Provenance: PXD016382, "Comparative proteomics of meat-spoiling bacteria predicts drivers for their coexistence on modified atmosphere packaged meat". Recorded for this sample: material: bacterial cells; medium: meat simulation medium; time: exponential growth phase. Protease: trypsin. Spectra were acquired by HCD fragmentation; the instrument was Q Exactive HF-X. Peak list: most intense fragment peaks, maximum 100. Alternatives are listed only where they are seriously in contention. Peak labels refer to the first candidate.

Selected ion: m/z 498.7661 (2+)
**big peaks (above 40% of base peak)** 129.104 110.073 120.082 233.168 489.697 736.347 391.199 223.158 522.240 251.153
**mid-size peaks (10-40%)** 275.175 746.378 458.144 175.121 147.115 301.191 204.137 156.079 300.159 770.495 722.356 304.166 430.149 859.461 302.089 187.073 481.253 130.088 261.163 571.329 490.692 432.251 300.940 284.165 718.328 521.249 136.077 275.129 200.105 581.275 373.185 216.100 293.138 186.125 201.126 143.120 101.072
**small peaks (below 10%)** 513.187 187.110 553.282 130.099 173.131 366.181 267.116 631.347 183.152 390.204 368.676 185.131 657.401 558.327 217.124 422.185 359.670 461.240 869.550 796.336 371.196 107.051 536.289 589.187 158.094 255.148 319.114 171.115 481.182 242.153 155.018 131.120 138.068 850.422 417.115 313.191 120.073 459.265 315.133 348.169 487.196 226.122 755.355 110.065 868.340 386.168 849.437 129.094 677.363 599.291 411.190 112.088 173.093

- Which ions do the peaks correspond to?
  [(147.115, "y1"), (204.137, "y2"), (275.175, "y3"), (390.204, "y4"), (461.240, "y5"), (631.347, "y7"), (746.378, "y8"), (859.461, "y9"), (251.153, "b2"), (366.181, "b3"), (536.289, "b5"), (304.166, "b6^2"), (722.356, "b7"), (850.422, "b9"), (129.104, "y1-H2O"), (130.088, "y1-NH3"), (186.125, "y2-H2O"), (187.110, "y2-NH3"), (348.169, "b3-H2O"), (223.158, "a2"), (242.153, "internal GLA"), (300.159, "internal LAD"), (315.133, "internal ADAG"), (371.196, "internal LADA"), (110.073, "immonium H")]

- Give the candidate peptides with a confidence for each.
  HLDGLADAGK 99%
Further peaks fit a co-eluting peptide: FLSQVEHH/2 at m/z 498.75, with y1 156.079, b2 261.163, y2 293.138, y3 422.185, y4 521.249, y6 736.347, y7 849.437